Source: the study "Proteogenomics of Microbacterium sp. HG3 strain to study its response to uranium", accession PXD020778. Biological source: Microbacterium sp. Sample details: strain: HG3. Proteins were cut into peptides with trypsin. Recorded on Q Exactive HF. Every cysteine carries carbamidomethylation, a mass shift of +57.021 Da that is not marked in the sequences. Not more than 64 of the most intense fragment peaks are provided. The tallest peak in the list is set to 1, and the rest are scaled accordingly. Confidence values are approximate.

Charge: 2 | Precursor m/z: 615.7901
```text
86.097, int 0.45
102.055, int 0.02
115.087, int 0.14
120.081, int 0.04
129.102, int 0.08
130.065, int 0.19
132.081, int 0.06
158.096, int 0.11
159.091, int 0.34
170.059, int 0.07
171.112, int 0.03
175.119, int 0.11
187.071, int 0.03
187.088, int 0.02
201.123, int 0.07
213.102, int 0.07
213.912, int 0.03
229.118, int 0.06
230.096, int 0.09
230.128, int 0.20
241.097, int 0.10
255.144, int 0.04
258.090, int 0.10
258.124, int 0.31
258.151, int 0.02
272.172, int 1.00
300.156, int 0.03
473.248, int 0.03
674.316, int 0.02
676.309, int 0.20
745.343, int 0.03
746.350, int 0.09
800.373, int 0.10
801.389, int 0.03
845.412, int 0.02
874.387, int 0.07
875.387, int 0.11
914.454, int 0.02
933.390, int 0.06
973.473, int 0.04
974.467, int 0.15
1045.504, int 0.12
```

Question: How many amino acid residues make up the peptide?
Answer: It has 11 residues.

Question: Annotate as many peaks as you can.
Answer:
102.055 imm(E)
159.091 imm(W)
171.112 AV internal
175.119 y1
201.123 VE-CO internal
229.118 VE internal
230.128 a2
255.144 y2-NH3
258.124 b2
272.172 y2
300.156 AVE internal
674.316 y6
745.343 y7
874.387 y8
973.473 y9

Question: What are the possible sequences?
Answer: WAVEAAESDPR
P(correct): 99%

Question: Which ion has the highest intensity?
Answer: The m/z 272.172 peak is y2, meaning the last 2 residues (PR), charge 1+.

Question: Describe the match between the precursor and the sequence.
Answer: The error is -1.6 ppm, given a calculated m/z of 615.7911.